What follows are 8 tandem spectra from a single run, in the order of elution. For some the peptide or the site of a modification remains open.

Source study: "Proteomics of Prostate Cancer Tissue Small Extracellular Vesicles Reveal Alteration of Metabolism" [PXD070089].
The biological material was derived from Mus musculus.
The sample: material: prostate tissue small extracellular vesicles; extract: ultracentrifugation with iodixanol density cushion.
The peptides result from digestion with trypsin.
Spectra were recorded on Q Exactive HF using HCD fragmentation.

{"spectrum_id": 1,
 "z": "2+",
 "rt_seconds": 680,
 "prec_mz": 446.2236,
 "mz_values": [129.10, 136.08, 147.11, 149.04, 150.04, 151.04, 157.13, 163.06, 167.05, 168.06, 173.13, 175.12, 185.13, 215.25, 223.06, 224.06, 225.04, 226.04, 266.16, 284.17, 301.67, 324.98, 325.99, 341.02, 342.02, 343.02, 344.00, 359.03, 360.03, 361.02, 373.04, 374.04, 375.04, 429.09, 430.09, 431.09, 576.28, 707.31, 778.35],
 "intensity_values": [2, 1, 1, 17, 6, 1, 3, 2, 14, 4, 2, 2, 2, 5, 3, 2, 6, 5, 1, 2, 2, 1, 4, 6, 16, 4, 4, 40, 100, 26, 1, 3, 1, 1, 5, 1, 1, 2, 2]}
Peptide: IAMYEHK - likely, 80% or anything else - long shot, 20%
Ions assigned:
ion	m/z
y1-H2O	129.10
imm(Y)	136.08
y1	147.11
a2	157.13
b2	185.13
y2-H2O	266.16
y2	284.17
y4	576.28
y5	707.31
y6	778.35

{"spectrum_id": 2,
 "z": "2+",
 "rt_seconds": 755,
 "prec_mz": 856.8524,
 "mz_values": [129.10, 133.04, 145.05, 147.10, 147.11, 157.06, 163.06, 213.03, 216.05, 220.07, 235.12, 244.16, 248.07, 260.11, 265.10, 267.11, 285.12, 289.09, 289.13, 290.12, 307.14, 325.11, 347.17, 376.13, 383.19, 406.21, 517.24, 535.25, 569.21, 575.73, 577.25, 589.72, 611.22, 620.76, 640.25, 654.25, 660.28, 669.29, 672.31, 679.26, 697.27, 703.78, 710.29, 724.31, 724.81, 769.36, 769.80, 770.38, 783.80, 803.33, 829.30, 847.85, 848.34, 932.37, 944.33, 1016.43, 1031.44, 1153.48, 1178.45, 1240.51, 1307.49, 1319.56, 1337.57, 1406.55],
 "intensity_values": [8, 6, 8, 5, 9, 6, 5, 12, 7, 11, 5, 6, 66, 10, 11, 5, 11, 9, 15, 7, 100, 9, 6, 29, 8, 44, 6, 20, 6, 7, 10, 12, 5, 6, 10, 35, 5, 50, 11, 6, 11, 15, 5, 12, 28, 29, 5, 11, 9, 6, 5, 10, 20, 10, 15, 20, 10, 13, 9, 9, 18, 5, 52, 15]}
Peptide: SC(cam)QPSHC(cam)SPHEVC(cam)K - near certain, 99%
Ions assigned:
ion	m/z
y1-H2O	129.10
imm(C(cam))	133.04
y1	147.11
a2	220.07
int PH	235.12
b2	248.07
int VC(cam)	260.11
int HE	267.11
int C(cam)Q	289.09
y2-H2O	289.13
y2-NH3	290.12
y2	307.14
b3	376.13
y3	406.21
y4-H2O	517.24
y4	535.25
int PSHC(cam)S	569.21
y9++	577.25
b10++	589.72
y10++	620.76
b11++	654.25
y11-H2O++	660.28
y11++	669.29
y5	672.31
b6-H2O	679.26
b6	697.27
b12++	703.78
y12-H2O++	724.31
y12-NH3++	724.81
y6	769.36
b13++	783.80
precursor-H2O++	847.85
precursor-H2O++ isotope	848.34
b8	944.33
y8	1016.43
y9	1153.48
b10	1178.45
y10	1240.51
b11	1307.49
y11-H2O	1319.56
y11	1337.57
b12	1406.55

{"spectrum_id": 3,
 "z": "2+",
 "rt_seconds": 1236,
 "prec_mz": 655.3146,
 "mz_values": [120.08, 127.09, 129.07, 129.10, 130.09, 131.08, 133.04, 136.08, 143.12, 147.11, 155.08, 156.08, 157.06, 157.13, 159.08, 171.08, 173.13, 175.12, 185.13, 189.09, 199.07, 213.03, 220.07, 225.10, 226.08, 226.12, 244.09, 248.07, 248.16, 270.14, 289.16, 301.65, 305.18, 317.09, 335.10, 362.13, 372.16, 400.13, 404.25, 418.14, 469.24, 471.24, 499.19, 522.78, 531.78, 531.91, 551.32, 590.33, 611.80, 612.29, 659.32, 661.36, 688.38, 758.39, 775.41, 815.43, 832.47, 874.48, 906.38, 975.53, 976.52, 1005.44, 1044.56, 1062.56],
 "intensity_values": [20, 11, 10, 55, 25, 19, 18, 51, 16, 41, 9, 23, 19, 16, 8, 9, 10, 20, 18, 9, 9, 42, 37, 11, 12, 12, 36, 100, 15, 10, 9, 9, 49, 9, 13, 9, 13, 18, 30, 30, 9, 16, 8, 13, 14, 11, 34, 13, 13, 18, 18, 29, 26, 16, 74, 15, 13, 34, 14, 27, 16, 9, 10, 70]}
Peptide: SC(cam)STVSHFVGTK - near certain, 99%
Ions assigned:
ion	m/z
imm(F)	120.08
y1-H2O	129.10
y1-NH3	130.09
int GT-CO	131.08
imm(C(cam))	133.04
y1	147.11
int GT	159.08
int ST-H2O	171.08
int ST	189.09
a2	220.07
int SH	225.10
b2	248.07
y2	248.16
y3	305.18
b3-H2O	317.09
b3	335.10
int SHF	372.16
y4	404.25
b4-H2O	418.14
int VSHF	471.24
y10-H2O++	522.78
y10++	531.78
y5	551.32
y11++	611.80
y6	688.38
y7-NH3	758.39
y7	775.41
y8	874.48
b8	906.38
y9	975.53
b9	1005.44
y10-H2O	1044.56
y10	1062.56

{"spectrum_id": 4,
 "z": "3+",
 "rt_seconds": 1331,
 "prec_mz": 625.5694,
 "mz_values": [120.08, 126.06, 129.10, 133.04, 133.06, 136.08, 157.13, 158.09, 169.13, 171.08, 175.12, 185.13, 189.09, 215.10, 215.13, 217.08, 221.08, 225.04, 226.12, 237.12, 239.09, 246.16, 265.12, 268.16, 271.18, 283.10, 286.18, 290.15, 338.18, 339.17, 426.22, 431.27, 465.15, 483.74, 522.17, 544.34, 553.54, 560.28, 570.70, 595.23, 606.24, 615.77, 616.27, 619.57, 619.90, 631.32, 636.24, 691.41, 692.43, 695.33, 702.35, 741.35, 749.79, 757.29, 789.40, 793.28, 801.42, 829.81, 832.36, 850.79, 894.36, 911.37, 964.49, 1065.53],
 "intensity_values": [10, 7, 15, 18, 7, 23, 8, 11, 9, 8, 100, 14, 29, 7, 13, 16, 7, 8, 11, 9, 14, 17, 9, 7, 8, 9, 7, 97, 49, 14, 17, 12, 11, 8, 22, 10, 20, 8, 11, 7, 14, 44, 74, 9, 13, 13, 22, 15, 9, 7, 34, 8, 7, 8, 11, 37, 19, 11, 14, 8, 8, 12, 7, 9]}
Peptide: SEC(cam)SNIAENPVC(cam)ADDR + a calcium ion in place of two protons (+37.947 Da) (site open) - toss-up, 40% or anything else - toss-up, 60%
Ions assigned:
ion	m/z
imm(C(cam))	133.04
y1-NH3	158.09
y1	175.12
a2	189.09
b2	217.08
y2	290.15
y14+++	553.54
precursor-H2O+++	619.57
precursor-NH3+++	619.90
y5	636.24
y13++	749.79
y14++	829.81
y7	832.36

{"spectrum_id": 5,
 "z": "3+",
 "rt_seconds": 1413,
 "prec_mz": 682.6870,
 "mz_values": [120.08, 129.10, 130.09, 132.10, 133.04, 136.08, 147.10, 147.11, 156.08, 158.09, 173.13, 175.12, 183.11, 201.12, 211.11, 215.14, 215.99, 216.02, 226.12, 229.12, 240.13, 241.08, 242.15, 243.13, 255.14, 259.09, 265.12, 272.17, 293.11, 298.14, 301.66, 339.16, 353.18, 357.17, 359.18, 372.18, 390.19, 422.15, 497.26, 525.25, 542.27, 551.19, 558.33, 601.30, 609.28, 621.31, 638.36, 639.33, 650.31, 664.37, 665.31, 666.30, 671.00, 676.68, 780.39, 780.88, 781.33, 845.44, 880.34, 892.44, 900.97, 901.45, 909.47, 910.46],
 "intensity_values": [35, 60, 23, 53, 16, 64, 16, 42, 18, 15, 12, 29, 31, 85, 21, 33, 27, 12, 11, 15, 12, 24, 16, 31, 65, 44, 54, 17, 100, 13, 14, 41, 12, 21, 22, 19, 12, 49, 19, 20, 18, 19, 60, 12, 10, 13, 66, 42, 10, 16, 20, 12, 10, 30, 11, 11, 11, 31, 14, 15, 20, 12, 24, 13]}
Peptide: EVQLQQSGPELEKPGASVK, carrying a sodium ion in place of a proton (+21.982 Da) at an undetermined site - toss-up, 40% or anything else - toss-up, 60%
Ions assigned:
ion	m/z
y1-H2O	129.10
y1-NH3	130.09
y1	147.11
a2	201.12
b2-H2O	211.11
int PGA	226.12
b2	229.12
b3-H2O	339.16
b3	357.17
y6	558.33
precursor-H2O+++	676.68
y15-NH3++	780.39
y15-NH3++ isotope	780.88
y16++	845.44
b17-NH3++	892.44
y17-NH3++	900.97
y17++	909.47

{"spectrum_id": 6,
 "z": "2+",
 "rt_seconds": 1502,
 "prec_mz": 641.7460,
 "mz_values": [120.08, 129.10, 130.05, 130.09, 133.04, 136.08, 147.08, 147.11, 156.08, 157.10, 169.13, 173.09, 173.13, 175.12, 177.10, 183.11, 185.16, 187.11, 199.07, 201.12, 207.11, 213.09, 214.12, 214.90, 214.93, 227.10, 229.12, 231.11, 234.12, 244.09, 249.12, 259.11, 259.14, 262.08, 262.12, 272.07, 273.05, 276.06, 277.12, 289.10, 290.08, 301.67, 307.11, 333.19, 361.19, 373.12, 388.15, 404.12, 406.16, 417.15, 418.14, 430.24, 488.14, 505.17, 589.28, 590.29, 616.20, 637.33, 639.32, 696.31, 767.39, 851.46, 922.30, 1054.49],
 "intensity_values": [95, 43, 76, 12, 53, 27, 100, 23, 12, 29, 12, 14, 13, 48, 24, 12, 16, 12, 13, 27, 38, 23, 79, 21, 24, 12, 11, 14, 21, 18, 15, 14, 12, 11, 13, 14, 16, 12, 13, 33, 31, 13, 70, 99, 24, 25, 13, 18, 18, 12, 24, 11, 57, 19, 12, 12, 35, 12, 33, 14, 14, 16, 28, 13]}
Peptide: VGGFPDC(cam)DQC(cam)Q - near certain, 99%
Ions assigned:
ion	m/z
imm(F)	120.08
a2	129.10
y1-NH3	130.05
imm(C(cam))	133.04
y1	147.08
b2	157.10
b3	214.12
int GGF	262.12
y2-H2O	289.10
y2-NH3	290.08
y2	307.11
a4	333.19
b4	361.19
int PDC(cam)	373.12
int C(cam)DQ	404.12
y3-NH3	418.14
int PDC(cam)D	488.14
int PDC(cam)DQ	616.20
y7	922.30

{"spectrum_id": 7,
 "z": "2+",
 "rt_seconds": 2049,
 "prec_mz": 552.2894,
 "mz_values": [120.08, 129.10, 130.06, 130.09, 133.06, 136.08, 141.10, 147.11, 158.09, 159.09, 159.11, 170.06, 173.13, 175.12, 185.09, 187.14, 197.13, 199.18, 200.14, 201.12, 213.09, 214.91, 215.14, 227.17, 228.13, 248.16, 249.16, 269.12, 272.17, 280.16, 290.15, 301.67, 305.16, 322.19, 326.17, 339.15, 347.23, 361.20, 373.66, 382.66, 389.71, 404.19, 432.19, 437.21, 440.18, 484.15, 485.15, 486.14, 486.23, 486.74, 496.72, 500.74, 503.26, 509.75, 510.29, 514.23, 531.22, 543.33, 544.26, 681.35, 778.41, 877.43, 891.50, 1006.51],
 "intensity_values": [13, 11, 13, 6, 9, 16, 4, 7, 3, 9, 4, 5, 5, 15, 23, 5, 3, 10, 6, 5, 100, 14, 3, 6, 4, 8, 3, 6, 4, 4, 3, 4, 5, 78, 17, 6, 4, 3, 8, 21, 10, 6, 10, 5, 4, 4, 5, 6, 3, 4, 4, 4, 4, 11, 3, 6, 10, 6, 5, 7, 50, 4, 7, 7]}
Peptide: PDLPGNYVTK - near certain, 99%
Ions assigned:
ion	m/z
y1-H2O	129.10
y1-NH3	130.09
imm(Y)	136.08
y1	147.11
int VT-CO	173.13
a2	185.09
int VT	201.12
b2	213.09
y2	248.16
int PGN	269.12
b3	326.17
y3	347.23
y7++	389.71
int PGNY	432.19
y4	510.29
y6	681.35
y7	778.41
y8	891.50
y9	1006.51

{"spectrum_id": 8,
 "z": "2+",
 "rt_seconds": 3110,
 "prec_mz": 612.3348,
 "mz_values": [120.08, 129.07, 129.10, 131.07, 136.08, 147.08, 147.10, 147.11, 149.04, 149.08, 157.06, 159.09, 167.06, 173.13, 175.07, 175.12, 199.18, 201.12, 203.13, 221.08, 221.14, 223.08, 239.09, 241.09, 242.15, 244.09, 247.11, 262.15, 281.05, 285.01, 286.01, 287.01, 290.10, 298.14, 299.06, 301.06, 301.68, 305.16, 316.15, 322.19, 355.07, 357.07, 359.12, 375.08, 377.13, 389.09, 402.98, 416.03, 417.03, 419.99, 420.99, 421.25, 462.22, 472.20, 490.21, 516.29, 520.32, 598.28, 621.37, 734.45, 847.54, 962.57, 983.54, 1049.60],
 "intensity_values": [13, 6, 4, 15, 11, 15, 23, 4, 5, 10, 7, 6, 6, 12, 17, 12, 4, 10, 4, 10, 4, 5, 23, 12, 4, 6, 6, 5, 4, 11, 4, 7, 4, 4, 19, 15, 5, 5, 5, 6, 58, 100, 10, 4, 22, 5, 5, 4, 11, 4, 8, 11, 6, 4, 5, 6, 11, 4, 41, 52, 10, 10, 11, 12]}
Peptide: SSSDILTVVFR - near certain, 99%
Ions assigned:
ion	m/z
imm(F)	120.08
a2	147.08
b2-H2O	157.06
b2	175.07
y1	175.12
b3-H2O	244.09
int SSD	290.10
int SDI-H2O	298.14
y2-NH3	305.16
int SDI	316.15
y2	322.19
b4-H2O	359.12
b4	377.13
y3	421.25
a5	462.22
b5-H2O	472.20
b5	490.21
y9-H2O++	516.29
y4	520.32
y5	621.37
y6	734.45
y7	847.54
y8	962.57
y9	1049.60